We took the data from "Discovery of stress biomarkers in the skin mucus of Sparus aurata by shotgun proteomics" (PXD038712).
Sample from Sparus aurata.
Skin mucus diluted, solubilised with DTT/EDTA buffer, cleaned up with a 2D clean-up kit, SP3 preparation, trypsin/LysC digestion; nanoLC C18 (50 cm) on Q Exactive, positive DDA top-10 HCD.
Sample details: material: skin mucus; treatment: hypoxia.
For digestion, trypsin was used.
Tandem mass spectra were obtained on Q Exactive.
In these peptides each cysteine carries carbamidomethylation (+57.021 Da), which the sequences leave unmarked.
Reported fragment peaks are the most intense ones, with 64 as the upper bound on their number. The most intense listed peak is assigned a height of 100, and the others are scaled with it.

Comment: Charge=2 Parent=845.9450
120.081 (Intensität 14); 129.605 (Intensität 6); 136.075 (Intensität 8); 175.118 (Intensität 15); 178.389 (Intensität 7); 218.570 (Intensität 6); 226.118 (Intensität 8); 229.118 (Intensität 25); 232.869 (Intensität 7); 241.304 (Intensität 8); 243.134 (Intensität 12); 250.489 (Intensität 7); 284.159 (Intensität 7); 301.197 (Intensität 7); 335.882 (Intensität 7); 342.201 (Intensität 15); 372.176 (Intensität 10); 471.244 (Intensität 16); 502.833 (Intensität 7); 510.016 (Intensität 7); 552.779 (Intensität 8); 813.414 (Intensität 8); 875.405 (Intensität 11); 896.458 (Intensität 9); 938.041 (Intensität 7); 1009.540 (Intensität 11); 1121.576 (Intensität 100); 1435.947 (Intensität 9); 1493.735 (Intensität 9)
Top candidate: VEIEVPQTCSFIIR (0.90)
Molecular formula: C75H123N19O23S
Error: -0.3 ppm
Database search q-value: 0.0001
Measured neutral mass: 1689.875 Da
Interpreted peaks: y1 at 175.118 | y9 at 1121.576 | b2 at 229.118 | b3 at 342.201 | b4 at 471.244 | y9-NH3 2+ at 552.779 | int. PQ at 226.118 | int. EI at 243.134 | int. EIE at 372.176 | immonium F at 120.081